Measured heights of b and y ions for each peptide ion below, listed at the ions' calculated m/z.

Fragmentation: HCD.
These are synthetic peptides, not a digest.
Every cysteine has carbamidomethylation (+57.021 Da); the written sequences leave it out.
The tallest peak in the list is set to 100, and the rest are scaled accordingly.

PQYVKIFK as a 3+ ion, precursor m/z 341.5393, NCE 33
147.113	49 "y1";
204.136	2 "y3(2+)";
226.119	100 "b2";
294.181	67 "y2";
317.718	1 "y5(2+)";
389.182	54 "b3";
399.250	2 "y6(2+)";
407.265	19 "y3";
488.250	10 "b4";
535.360	12 "y4";
616.345	4 "b5";
634.429	5 "y5";
797.492	1 "y6"

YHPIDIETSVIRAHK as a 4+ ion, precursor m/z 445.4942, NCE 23
147.113	8 "y1";
301.130	29 "b2";
304.519	4 "y8(3+)";
312.701	1 "y5(2+)";
313.650	11 "b5(2+)";
362.235	3 "y6(2+)";
370.192	5 "b6(2+)";
385.228	5 "y10(3+)";
405.751	18 "y7(2+)";
434.714	6 "b7(2+)";
456.275	100 "y8(2+)";
485.237	5 "b8(2+)";
493.616	3 "y13(3+)";
511.266	12 "b4";
520.796	71 "y9(2+)";
577.338	14 "y10(2+)";
624.394	3 "y5";
626.293	64 "b5";
634.852	4 "y11(2+)";
723.462	1 "y6";
739.377	25 "b6";
810.494	1 "y7";
868.420	3 "b7"

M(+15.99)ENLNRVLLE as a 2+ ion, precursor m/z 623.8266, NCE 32
148.060	51 "y1";
261.145	70 "y2";
277.085	36 "b2";
374.229	3 "y3";
387.682	77 "b6(2+)";
391.128	23 "b3";
437.216	70 "b7(2+)";
493.758	15 "b8(2+)";
504.212	7 "b4";
550.300	2 "b9(2+)";
629.398	14 "y5";
743.441	51 "y6";
774.356	26 "b6";
856.525	42 "y7";
873.425	65 "b7";
970.568	80 "y8";
986.509	100 "b8";
1099.611	32 "y9"

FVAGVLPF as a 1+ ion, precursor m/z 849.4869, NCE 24
263.139	21 "y2";
318.181	2 "b3";
375.203	7 "b4";
376.223	27 "y3";
474.271	40 "b5";
532.313	2 "y5";
587.355	100 "b6";
603.350	5 "y6";
684.408	3 "b7"

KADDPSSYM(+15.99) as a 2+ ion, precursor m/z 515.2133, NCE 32
166.053	100 "y1";
200.139	1 "b2";
315.166	6 "b3";
329.117	23 "y2";
416.149	3 "y3";
430.193	23 "b4";
527.246	1 "b5";
600.233	6 "y5";
614.278	6 "b6";
701.310	19 "b7";
864.373	20 "b8"

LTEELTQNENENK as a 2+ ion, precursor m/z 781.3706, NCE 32
147.113	7 "y1";
215.139	38 "b2";
261.156	27 "y2";
344.182	12 "b3";
390.198	9 "y3";
438.196	2 "y7(2+)";
473.224	39 "b4";
488.720	3 "y8(2+)";
504.241	29 "y4";
586.308	7 "b5";
633.284	17 "y5";
687.356	2 "b6";
747.327	50 "y6";
875.385	29 "y7";
976.433	100 "y8";
1089.517	43 "y9";
1218.560	29 "y10";
1347.602	20 "y11";
1448.650	5 "y12"

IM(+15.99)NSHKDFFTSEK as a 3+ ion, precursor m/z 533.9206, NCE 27
147.113	13 "y1";
261.127	10 "b2";
276.155	2 "y2";
363.187	6 "y3";
364.181	11 "b6(2+)";
375.170	2 "b3";
421.695	10 "b7(2+)";
464.235	11 "y4";
495.229	7 "b8(2+)";
501.251	16 "y8(2+)";
568.763	4 "b9(2+)";
569.780	10 "y9(2+)";
599.261	6 "b5";
611.304	10 "y5";
613.296	12 "y10(2+)";
662.803	2 "b11(2+)";
670.318	77 "y11(2+)";
727.324	7 "b12(2+)";
743.835	100 "y12(2+)";
758.372	14 "y6";
873.399	20 "y7";
1001.494	5 "y8"

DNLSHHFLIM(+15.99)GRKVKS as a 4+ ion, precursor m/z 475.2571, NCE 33
106.050	38 "y1";
230.077	100 "b2";
234.145	25 "y2";
284.130	2 "b5(2+)";
333.213	3 "y3";
337.719	2 "y6(2+)";
343.161	7 "b3";
352.659	4 "b6(2+)";
398.906	4 "y10(3+)";
411.237	10 "y7(2+)";
444.592	30 "y11(3+)";
467.779	33 "y8(2+)";
490.278	66 "y12(3+)";
519.289	77 "y13(3+)";
524.321	35 "y9(2+)";
556.984	45 "y14(3+)";
567.252	3 "b5";
594.998	5 "y15(3+)";
597.855	49 "y10(2+)";
666.384	74 "y11(2+)";
674.431	9 "y6";
704.311	5 "b6";
734.914	8 "y12(2+)";
778.430	6 "y13(2+)";
821.466	11 "y7";
934.550	6 "y8";
1047.634	5 "y9";
1194.703	2 "y10"

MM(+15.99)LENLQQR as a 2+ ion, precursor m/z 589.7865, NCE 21
175.119	8 "y1";
279.083	53 "b2";
303.178	14 "y2";
392.167	22 "b3";
431.236	26 "y3";
450.749	3 "y7(2+)";
521.210	17 "b4";
524.266	22 "y8(2+)";
544.320	9 "y4";
635.253	6 "b5";
658.363	29 "y5";
748.337	11 "b6";
787.406	33 "y6";
876.395	5 "b7";
900.490	100 "y7";
1004.454	4 "b8";
1047.525	5 "y8"

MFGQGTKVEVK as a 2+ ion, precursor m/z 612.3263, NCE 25
147.113	25 "y1";
246.181	100 "y2";
279.116	50 "b2";
473.272	100 "y9(2+)";
546.806	100 "y10(2+)";
760.456	50 "y7";
945.536	100 "y9";
978.471	75 "b9";
1077.540	50 "b10"

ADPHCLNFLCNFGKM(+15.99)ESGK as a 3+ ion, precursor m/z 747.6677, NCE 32
147.113	38 "y1";
187.071	18 "b2";
204.134	38 "y2";
291.166	68 "y3";
404.674	18 "b7(2+)";
420.209	21 "y4";
421.183	24 "b4";
450.218	24 "y8(2+)";
478.208	29 "b8(2+)";
507.240	21 "y9(2+)";
567.244	38 "y5";
581.214	9 "b5";
587.255	29 "y10(2+)";
643.797	6 "y11(2+)";
694.298	6 "b6";
695.339	15 "y6";
717.331	6 "y12(2+)";
752.361	100 "y7";
774.353	29 "y13(2+)";
808.341	44 "b7";
830.895	26 "y14(2+)";
899.429	47 "y8";
910.910	88 "y15(2+)";
911.397	94 "b15(2+)";
955.409	62 "b8";
979.440	29 "y16(2+)";
1013.472	44 "y9";
1027.966	6 "y17(2+)";
1068.493	24 "b9";
1173.503	59 "y10";
1286.587	6 "y11"